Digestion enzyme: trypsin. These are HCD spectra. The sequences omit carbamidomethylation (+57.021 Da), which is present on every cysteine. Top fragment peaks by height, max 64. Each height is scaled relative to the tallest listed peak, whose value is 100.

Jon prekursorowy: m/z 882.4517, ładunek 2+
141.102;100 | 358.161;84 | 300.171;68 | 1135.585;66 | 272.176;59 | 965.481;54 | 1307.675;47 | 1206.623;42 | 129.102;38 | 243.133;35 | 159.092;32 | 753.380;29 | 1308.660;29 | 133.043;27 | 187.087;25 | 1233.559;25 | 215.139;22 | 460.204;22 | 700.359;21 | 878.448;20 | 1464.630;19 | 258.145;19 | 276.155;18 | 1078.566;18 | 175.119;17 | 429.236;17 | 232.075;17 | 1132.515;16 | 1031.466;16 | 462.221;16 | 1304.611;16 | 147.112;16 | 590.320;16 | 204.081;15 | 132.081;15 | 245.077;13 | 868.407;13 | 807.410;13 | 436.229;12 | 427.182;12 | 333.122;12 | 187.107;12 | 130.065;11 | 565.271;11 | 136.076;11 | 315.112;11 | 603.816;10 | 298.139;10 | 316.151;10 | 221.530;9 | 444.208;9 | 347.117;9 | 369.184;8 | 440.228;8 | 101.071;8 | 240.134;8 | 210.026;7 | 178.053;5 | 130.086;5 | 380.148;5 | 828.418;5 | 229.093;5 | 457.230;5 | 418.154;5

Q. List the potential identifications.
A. IEDVTAGLSANKENFR - 0.99

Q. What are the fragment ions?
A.
175.119  y1
436.229  y3
565.271  y4
807.410  y6
878.448  y7
965.481  y8
1078.566  y9
1135.585  y10
1206.623  y11
603.816  y11^2
1307.675  y12
243.133  b2
358.161  b3
457.230  b4
215.139  a2
429.236  a4
240.134  internal GLS-H2O
258.145  internal GLS
298.139  internal DVT-H2O
316.151  internal DVT

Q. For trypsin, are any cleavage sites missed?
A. No cut occurred after K12, so the count is 1.

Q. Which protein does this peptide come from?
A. Pleckstrin homology domain-containing family A member 7 (PLEKHA7, Q6IQ23), residues 815 to 830.